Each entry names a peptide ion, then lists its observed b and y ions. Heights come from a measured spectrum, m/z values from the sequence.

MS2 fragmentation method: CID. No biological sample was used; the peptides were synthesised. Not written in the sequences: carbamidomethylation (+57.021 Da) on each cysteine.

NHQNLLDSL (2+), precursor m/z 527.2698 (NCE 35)
  219.13(140) y2+
  252.11(20) b2+
  334.16(130) y3+
  360.69(30) b6++
  418.21(40) b7++
  447.24(160) y4+
  461.72(999) b8++
  470.25(10) y8++
  494.21(30) b4+
  560.33(20) y5+
  607.29(230) b5+
  720.38(410) b6+
  835.41(290) b7+
  922.44(120) b8+

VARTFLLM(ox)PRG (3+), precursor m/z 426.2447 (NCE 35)
  165.10(30) y3++
  171.11(10) b2+
  238.62(120) y4++
  288.17(30) b5++
  295.16(539) y5++
  327.21(50) b3+
  329.19(989) y3+
  344.71(230) b6++
  351.70(170) y6++
  401.25(380) b7++
  474.77(839) b8++
  476.23(999) y4+
  553.81(150) y9++
  575.33(110) b5+
  589.31(749) y5+
  688.41(450) b6+
  702.40(210) y6+
  801.50(90) b7+
  849.47(20) y7+
  948.53(20) b8+

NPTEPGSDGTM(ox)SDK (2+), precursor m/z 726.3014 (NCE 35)
  212.10(40) b2+
  313.15(80) b3+
  442.19(130) b4+
  496.21(10) y4+
  505.71(180) y10++
  570.23(160) y11++
  620.75(410) y12++
  654.28(50) y6+
  669.28(250) y13++
  769.30(20) y7+
  798.33(20) b8+
  856.34(10) y8+
  913.36(20) y9+
  1010.41(999) y10+
  1139.45(719) y11+
  1240.50(60) y12+

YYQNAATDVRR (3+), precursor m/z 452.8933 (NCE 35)
  215.65(60) y3++
  327.13(100) b2+
  359.20(40) y6++
  394.72(40) y7++
  430.29(30) y3+
  515.77(999) y9++
  597.30(160) y10++

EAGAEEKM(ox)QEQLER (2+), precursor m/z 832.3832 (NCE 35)
  417.25(222) y3+
  539.27(111) y8++
  545.30(666) y4+
  587.23(111) b6+
  603.79(333) y9++
  668.31(222) y10++
  674.35(333) y5+
  703.83(222) y11++
  715.33(222) b7+
  732.34(999) y12++
  767.86(999) y13++
  802.41(999) y6+
  949.44(999) y7+
  1077.54(555) y8+
  1119.46(222) b10+
  1206.58(555) y9+
  1335.62(111) y10+
  1489.65(222) b13+